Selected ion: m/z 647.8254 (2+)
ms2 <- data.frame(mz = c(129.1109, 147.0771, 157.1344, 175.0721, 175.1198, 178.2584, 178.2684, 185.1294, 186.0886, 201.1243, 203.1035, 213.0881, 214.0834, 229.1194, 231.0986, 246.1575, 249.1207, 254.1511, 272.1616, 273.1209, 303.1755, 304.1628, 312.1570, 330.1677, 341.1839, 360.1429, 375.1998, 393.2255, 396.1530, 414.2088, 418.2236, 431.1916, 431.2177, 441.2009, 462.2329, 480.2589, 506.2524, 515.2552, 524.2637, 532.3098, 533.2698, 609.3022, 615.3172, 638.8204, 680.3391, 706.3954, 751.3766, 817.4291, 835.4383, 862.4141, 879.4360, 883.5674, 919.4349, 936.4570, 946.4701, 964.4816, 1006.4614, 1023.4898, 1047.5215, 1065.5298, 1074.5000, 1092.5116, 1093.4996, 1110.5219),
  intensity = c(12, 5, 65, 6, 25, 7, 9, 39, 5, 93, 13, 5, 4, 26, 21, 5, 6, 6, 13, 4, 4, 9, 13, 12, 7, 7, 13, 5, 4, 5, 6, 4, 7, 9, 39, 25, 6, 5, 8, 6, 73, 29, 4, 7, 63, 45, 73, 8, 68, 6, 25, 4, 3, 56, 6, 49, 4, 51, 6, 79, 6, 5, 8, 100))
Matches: {"ALSSGQAAESFAR": 0.99}
Chemical formula: C54H87N17O20; Monoisotopic mass: 1293.6313 Da; Mass error: +3.8 ppm; Explained intensity: 56%; Bonds covered: 11 of 12; Source protein: Thymidine phosphorylase (deoA, Q2KDR8); Position in protein: 300-312; Protein's organism: Rhizobium etli; Neutral mass: 1293.636 Da; Residues the ladder does not order: A1-L2
What each peak is:
y1	175.1198
y2	246.1575
y3	393.2255
y4	480.2589
y5	609.3022
y6	680.3391
y7	751.3766
y8	879.4360
y9	936.4570
y10	1023.4898
y11	1110.5219
b2	185.1294
b3	272.1616
b7	615.3172
y8-NH3	862.4141
y8-H2O^2+	431.2177
y9-NH3	919.4349
y10-NH3	1006.4614
y11-H2O	1092.5116
y11-NH3	1093.4996
b3-H2O	254.1511
b4-H2O	341.1839
a2	157.1344
precursor-H2O^2+	638.8204
int SS-CO	147.0771
int SS	175.0721
int GQ	186.0886
int LS	201.1243
int SGQ	273.1209

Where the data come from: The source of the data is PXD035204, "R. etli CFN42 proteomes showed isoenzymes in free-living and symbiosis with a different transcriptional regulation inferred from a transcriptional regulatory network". This one is from Rhizobium etli CFN 42. Experimental condition: strain: CFN42; material: bacteroids from root nodules; setting: symbiosis with Phaseolus vulgaris; time: 18 days post-inoculation. The proteins had been digested by trypsin. How were the spectra acquired? On LTQ, using HCD.